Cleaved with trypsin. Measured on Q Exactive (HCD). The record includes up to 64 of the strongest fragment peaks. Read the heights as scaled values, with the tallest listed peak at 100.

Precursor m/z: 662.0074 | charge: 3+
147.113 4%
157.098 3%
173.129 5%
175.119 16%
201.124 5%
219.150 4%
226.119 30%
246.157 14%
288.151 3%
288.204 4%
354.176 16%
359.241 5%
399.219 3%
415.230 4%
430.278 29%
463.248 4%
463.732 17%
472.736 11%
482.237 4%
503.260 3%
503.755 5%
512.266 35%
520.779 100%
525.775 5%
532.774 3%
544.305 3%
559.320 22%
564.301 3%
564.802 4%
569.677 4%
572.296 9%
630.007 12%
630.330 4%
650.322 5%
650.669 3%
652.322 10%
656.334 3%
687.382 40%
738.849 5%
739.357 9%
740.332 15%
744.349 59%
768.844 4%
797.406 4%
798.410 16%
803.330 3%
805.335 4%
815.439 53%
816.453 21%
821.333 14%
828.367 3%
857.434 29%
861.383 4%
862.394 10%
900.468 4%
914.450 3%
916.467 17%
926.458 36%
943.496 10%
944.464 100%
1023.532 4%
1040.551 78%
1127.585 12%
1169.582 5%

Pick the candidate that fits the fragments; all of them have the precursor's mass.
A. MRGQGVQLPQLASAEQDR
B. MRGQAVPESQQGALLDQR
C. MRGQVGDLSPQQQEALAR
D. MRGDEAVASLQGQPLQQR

The answer is MRGQVGDLSPQQQEALAR, option C.

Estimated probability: 0.99
Identified fragments:
- 520.779: y9++
- 944.464: b9+
- 1040.551: y9+
- 744.349: b7+
- 815.439: y7+
- 687.382: y6+
- 926.458: b9-H2O+
- 226.119: internal PQ
- 857.434: b8+
- 430.278: y4+
- 559.320: y5+
- 916.467: a9+
- 463.732: b9-H2O++
- 354.176: internal PQQ
- 175.119: y1+
- 798.410: y7-NH3+
- 246.157: y2+
- 1127.585: y10+
- 472.736: b9++
- 943.496: y8+
- 572.296: b5+
- 1169.582: b11+
- 359.241: y3+
- 173.129: internal LS-CO
- 201.124: internal LS
- 564.802: y10++ 13C
- 463.248: y8-H2O++
- 482.237: internal PQQQ
- 1023.532: y9-NH3+
- 564.301: y10++
- 288.151: b2+
- 399.219: y7-H2O++
- 544.305: a5+
- 656.334: precursor-NH3+++
- 157.098: internal VG